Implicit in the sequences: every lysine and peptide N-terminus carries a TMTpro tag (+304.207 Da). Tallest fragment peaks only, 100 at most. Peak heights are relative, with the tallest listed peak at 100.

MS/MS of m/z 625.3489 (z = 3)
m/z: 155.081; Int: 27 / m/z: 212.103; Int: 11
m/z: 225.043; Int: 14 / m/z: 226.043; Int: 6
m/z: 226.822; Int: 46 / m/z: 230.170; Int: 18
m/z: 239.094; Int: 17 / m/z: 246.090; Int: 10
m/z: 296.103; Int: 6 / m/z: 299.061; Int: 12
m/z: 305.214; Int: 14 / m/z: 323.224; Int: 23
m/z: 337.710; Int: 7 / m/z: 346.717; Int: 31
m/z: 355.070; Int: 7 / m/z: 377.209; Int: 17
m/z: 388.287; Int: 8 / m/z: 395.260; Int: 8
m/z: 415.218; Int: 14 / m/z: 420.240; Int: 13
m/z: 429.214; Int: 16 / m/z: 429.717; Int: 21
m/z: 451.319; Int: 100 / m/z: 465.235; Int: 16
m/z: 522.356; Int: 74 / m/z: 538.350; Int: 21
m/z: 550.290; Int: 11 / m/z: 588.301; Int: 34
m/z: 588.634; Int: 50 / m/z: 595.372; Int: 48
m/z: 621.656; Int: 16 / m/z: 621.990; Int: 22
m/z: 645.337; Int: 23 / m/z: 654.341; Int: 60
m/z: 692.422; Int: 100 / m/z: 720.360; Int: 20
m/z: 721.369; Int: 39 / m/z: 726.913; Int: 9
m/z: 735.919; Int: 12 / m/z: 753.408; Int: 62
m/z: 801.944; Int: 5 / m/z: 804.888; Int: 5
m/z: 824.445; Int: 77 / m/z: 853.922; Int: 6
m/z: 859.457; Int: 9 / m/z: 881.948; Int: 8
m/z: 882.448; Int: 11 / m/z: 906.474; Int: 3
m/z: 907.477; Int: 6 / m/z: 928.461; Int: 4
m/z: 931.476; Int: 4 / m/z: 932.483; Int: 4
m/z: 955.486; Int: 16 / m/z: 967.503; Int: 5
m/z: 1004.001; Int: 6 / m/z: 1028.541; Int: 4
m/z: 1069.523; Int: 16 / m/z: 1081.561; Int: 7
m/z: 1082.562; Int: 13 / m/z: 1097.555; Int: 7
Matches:
* DSFVAMNLPGSK | 65%
* DSFVAMNIPGSK | 35%
The I/L forms fit the peaks equally well.
Fragment ions (best match): 451.32 y1 +K; 538.35 y2 +S; 595.37 y3 +G; 692.42 y4 +P; 346.72 y4++; 420.24 b1 +D; 654.34 b3 +SF; 753.41 b4 +V; 824.45 b5 +A; 955.49 b6 +M; 1069.52 b7 +N; 337.71 y4-H2O++; 155.08 int(PG); 246.09 int(MN); 305.21 cleaved tag

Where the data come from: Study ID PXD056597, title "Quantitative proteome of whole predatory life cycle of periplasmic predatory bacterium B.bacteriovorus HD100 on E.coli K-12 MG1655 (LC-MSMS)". Source species: Bdellovibrio bacteriovorus HD100. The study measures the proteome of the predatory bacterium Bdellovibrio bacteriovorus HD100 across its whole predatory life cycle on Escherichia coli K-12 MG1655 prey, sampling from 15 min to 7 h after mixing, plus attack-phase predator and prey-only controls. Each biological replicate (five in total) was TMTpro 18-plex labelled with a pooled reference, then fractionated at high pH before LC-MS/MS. Cell pellets boiled in SDS/DTT, SP3 cleanup, trypsin digestion, TMTpro 18-plex labelling with pooled reference, high-pH reversed-phase prefractionation into 9 pools, nano-LC C18 DDA on Orbitrap with HCD. Sample conditions: strain: HD100 and K-12 MG1655; material: cell pellet; genotype: wild type; medium: Ca/HEPES buffer. The sample was digested using trypsin. For these measurements the instrument was Orbitrap Fusion Lumos.